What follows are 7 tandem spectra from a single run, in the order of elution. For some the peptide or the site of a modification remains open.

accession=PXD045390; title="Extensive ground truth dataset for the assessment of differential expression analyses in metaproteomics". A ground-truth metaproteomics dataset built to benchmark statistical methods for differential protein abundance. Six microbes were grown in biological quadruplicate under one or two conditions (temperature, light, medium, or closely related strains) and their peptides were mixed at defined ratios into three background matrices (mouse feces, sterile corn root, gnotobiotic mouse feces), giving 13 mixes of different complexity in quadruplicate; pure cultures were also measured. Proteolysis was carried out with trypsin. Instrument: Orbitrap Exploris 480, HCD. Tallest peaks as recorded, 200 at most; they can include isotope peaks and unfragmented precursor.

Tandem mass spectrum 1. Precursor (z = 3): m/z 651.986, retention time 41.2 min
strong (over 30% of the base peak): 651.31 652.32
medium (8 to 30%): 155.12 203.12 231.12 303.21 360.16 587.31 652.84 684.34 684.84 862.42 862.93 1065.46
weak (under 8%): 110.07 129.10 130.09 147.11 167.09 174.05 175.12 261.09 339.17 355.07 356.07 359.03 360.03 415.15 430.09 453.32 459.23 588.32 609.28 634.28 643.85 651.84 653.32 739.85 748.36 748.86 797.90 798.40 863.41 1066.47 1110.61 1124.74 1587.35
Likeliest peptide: no reliable match
Observed mass: 1952.936 Da

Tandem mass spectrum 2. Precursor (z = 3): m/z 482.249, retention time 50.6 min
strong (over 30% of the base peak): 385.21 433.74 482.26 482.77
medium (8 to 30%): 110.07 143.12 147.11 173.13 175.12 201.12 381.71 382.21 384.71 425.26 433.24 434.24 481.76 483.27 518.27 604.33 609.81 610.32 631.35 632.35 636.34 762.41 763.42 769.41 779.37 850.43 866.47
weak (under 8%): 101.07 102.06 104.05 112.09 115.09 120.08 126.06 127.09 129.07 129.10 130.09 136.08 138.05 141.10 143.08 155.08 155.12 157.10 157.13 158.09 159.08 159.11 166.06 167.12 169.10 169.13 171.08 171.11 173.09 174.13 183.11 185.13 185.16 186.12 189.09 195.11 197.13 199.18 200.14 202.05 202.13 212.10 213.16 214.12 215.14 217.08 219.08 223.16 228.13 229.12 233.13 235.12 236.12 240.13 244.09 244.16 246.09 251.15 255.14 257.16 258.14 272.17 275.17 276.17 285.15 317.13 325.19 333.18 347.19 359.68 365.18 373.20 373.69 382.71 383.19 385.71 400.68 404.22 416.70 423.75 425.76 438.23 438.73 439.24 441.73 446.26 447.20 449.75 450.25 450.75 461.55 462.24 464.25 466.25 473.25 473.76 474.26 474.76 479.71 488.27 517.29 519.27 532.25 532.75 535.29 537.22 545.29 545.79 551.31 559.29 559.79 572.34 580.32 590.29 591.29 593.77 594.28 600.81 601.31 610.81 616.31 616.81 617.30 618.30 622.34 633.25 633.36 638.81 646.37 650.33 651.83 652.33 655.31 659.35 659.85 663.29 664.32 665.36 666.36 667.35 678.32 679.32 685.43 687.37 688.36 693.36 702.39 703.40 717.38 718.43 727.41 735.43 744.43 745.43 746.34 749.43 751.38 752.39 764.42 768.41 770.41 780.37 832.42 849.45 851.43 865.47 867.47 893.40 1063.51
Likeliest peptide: no reliable match
Observed mass: 1443.725 Da
A peptide near this m/z would explain some peaks: ISPNIYQK (2+), giving y1 147.11, b2 201.12, y2 275.17, y3 438.23, y5 665.36, b6 688.36, y6 762.41, y7 849.45

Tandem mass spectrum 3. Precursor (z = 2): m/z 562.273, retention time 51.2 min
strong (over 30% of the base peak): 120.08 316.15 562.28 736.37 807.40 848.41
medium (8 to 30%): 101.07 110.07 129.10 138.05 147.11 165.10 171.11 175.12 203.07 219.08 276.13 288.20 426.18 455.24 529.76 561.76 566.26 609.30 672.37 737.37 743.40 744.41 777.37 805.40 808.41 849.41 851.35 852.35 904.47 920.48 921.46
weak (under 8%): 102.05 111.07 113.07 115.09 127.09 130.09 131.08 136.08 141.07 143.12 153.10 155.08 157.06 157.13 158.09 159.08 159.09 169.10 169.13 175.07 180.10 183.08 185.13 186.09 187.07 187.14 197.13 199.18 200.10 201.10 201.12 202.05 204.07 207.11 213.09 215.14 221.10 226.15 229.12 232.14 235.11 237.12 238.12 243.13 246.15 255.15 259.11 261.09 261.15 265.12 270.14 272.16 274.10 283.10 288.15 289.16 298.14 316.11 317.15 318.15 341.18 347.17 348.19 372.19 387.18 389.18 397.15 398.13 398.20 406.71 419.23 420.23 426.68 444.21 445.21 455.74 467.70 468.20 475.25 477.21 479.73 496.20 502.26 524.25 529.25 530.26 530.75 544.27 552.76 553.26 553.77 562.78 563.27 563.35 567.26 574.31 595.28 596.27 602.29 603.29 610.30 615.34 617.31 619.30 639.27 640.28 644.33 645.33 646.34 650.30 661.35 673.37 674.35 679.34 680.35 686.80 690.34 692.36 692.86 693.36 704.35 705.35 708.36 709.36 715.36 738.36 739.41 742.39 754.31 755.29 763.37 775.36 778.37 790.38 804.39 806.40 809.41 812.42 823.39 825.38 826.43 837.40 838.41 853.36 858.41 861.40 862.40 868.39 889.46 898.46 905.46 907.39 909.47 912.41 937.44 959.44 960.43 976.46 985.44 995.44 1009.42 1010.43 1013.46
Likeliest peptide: FQASATDDIR (prob. 0.95)
Calculated mass: 1122.5306 Da
Explained intensity: 15%
Observed mass: 1122.531 Da
Peaks accounted for:
175.12 y1 +R
288.20 y2 +I
619.30 y5 +TDD
690.34 y6 +A
777.37 y7 +S
848.41 y8 +A
976.46 y9 +Q
276.13 b2 +FQ
347.17 b3 +A
158.09 y1-NH3
959.44 y9-NH3
479.73 y9-H2O^2+
259.11 b2-NH3
553.26 prec-H2O^2+
101.07 Q immonium
120.08 F immonium
553.77 prec-H2O^2+ isotope
778.37 y7 isotope
849.41 y8 isotope
Another precursor seems to contribute: SDLAGIM(ox)ASNK (2+), giving y1 147.11, b2 203.07, y2 261.15, b3 316.15, y3 348.19, b4 387.18, b5 444.21, y5 566.26, y6 679.34, y7 736.37, b8 775.36, y8 807.40, y9 920.48

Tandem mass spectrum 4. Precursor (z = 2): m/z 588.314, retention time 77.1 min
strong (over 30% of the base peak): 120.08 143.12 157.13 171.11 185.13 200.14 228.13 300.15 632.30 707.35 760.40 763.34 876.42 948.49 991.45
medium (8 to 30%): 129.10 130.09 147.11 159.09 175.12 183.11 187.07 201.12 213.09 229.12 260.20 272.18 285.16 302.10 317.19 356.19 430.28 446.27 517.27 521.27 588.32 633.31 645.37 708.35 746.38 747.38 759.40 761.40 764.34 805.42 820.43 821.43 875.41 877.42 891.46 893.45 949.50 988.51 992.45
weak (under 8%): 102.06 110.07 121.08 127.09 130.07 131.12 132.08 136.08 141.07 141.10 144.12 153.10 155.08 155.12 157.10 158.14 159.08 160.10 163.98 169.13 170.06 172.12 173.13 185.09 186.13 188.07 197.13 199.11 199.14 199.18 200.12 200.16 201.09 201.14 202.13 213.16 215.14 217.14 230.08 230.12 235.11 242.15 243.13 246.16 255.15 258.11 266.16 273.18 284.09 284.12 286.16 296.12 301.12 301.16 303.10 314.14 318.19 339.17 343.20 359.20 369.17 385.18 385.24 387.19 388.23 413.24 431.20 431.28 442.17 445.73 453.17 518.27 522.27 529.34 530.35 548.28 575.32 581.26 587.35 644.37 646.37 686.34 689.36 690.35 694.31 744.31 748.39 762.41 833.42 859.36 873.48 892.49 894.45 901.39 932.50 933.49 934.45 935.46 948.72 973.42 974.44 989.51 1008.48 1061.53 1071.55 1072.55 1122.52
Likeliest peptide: NLGAIWGSTTR (prob. 0.80)
Observed mass: 1174.613 Da
Peaks accounted for:
175.12 y1 +R
521.27 y5
707.35 y6 +W
820.43 y7 +I
891.46 y8 +A
948.49 y9 +G
228.13 b2 +NL
285.16 b3 +G
356.19 b4 +A
339.17 b4-NH3
200.14 a2
242.15 int(LGA)
159.09 W immonium
160.10 W immonium isotope
286.16 b3 isotope
522.27 y5 isotope
708.35 y6 isotope
821.43 y7 isotope
949.50 y9 isotope
Another precursor seems to contribute: ADDIDDVIAAR (2+), giving b2 187.07, y2 246.16, b3 302.10, y3 317.19, y4 430.28, y5 529.34, y6 644.37, y7 759.40

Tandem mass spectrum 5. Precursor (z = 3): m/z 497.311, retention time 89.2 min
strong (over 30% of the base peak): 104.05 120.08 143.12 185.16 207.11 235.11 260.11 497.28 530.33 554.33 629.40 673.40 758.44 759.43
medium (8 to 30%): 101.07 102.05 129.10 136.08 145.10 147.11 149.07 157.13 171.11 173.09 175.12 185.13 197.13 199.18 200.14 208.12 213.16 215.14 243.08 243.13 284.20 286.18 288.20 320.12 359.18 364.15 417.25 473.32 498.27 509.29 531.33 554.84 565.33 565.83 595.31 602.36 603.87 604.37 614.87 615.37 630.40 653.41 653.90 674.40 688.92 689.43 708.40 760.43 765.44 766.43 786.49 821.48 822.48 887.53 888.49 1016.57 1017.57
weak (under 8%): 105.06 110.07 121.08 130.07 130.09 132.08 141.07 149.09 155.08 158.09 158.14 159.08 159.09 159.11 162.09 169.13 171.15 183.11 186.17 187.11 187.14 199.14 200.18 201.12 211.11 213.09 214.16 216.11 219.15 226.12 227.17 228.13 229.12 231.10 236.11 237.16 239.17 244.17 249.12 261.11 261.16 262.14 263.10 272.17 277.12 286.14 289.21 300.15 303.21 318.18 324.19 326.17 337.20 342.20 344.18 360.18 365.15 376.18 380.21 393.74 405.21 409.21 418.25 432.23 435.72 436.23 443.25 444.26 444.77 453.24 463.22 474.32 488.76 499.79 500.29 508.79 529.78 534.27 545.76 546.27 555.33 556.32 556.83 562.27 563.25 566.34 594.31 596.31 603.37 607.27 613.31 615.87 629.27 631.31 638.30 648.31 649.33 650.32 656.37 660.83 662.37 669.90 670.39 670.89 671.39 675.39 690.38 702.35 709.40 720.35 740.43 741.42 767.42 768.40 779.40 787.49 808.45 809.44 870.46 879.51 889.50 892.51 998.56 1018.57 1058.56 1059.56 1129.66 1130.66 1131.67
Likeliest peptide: no confident match
Observed mass: 1488.911 Da
A peptide near this m/z would explain some peaks: MQVIETLAEGLKR (3+), giving y1 175.12, b2 260.11, y2 303.21, b3 359.18, y4 473.32, y5 602.36, y6 673.40, b6 702.35, y7 786.49, y8 887.53, y9 1016.57, y10 1129.66

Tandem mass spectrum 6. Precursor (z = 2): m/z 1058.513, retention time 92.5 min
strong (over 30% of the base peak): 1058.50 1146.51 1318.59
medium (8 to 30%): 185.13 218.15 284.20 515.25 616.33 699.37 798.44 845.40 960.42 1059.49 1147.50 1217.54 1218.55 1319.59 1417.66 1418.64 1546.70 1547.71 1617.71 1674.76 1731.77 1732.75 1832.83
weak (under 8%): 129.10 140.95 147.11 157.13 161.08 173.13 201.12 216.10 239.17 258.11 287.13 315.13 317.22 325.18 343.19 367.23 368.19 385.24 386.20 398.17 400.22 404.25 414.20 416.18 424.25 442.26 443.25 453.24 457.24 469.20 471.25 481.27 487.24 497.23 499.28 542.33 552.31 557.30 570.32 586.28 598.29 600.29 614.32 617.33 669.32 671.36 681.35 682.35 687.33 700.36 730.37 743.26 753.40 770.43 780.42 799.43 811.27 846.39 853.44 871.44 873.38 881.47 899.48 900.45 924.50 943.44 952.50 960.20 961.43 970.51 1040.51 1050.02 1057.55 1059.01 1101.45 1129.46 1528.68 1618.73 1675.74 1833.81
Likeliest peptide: ALVTGGAEVTAWDDNPDSVAK (prob. 0.99)
Calculated mass: 2115.0120 Da
Explained intensity: 66%
From protein: UDP-N-acetylmuramoylalanine--D-glutamate ligase (murD, Q1ME31)
Protein positions: 27-47
Observed mass: 2115.011 Da
Peaks accounted for:
147.11 y1 +K
218.15 y2 +A
317.22 y3 +V
404.25 y4 +S
616.33 y6 +PD
730.37 y7 +N
845.40 y8 +D
960.42 y9 +D
1146.51 y10 +W
1217.54 y11 +A
1318.59 y12 +T
1417.66 y13 +V
1546.70 y14 +E
1617.71 y15 +A
1674.76 y16 +G
1731.77 y17 +G
1832.83 y18 +T
185.13 b2 +AL
284.20 b3 +V
385.24 b4 +T
442.26 b5 +G
499.28 b6 +G
570.32 b7 +A
699.37 b8 +E
798.44 b9 +V
899.48 b10 +T
970.51 b11 +A
129.10 y1-H2O
201.12 y2-NH3
1129.46 y10-NH3
1528.68 y14-H2O
367.23 b4-H2O
424.25 b5-H2O
481.27 b6-H2O
552.31 b7-H2O
681.35 b8-H2O
780.42 b9-H2O
881.47 b10-H2O
952.50 b11-H2O
157.13 a2
542.33 a7
216.10 int(TGG)
258.11 int(GAE)
287.13 int(TGGA)
315.13 int(GGAE)
617.33 y6 isotope
799.43 b9 isotope
961.43 y9 isotope
1147.50 y10 isotope
1218.55 y11 isotope
1319.59 y12 isotope
1547.71 y14 isotope
1618.73 y15 isotope

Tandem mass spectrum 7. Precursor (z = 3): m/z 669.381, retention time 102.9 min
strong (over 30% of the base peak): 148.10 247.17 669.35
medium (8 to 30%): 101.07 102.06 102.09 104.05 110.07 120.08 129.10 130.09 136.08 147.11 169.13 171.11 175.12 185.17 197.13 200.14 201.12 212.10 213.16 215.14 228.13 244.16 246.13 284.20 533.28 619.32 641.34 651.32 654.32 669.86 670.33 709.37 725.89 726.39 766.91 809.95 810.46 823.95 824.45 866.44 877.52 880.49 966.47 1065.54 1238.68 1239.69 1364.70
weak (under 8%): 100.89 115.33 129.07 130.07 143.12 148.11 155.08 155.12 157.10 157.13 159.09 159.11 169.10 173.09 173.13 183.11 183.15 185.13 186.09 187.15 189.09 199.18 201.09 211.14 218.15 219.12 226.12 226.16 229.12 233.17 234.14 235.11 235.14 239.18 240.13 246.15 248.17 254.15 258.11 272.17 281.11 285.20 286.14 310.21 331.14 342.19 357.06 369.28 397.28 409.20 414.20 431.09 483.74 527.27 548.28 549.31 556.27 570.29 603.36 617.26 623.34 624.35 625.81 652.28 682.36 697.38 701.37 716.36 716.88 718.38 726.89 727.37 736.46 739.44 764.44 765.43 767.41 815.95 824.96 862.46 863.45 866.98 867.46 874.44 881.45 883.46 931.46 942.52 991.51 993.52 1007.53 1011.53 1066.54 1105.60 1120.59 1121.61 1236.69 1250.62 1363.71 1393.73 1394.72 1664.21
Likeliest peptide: no reliable match
Observed mass: 2005.121 Da